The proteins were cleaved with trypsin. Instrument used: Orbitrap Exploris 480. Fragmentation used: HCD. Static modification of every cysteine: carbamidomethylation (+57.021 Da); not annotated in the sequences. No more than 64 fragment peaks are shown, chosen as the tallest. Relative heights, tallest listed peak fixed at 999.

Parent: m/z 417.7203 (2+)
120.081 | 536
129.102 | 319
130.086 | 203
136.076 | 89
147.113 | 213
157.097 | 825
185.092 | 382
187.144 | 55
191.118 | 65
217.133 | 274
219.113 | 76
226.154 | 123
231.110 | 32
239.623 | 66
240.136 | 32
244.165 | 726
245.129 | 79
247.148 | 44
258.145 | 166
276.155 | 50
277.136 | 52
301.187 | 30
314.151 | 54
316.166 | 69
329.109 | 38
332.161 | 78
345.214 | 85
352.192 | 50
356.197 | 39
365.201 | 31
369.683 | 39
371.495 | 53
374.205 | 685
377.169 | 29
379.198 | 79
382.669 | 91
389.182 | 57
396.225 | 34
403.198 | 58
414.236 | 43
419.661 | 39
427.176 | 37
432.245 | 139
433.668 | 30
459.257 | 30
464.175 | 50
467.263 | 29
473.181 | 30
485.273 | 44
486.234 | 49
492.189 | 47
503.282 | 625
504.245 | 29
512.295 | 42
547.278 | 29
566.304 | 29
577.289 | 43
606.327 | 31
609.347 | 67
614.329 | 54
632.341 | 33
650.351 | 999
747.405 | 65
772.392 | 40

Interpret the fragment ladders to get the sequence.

The precursor, m/z 417.7203 with charge state 2+, has neutral mass 833.426 Da.

y ladder (C-terminus first), start = water + proton (19.018):
y1 147.113: +128.095 = K
y2 244.165: +97.052 = P
y3 345.214: +101.049 = T
y4 432.245: +87.031 = S
y5 503.282: +71.037 = A
y6 650.351: +147.069 = F
y7 747.405: +97.054 = P
From the last y ion to the intact peptide (MH+): 87.03 = S

The b series goes from the N-terminus, and its starting value is a proton (1.007):
b2 185.092: +184.085 = a gap, perhaps P + S
b3 332.161: +147.069 = F
b4 403.198: +71.037 = A

The matched peptide reads SPFASTPK and has a calculated mass of 833.428 Da.

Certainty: 99%
Peak labels:
120.081: imm F
129.102: y1-H2O
130.086: y1-NH3
147.113: y1
157.097: a2
185.092: b2
191.118: internal FA-CO
217.133: internal PF-CO
219.113: internal FA
226.154: y2-H2O
244.165: y2
245.129: internal PF
314.151: b3-H2O
316.166: internal PFA
332.161: b3
345.214: y3
365.201: y7-H2O++
374.205: y7++
403.198: b4
414.236: y4-H2O
432.245: y4
485.273: y5-H2O
503.282: y5
504.245: internal PFAST
632.341: y6-H2O
650.351: y6
747.405: y7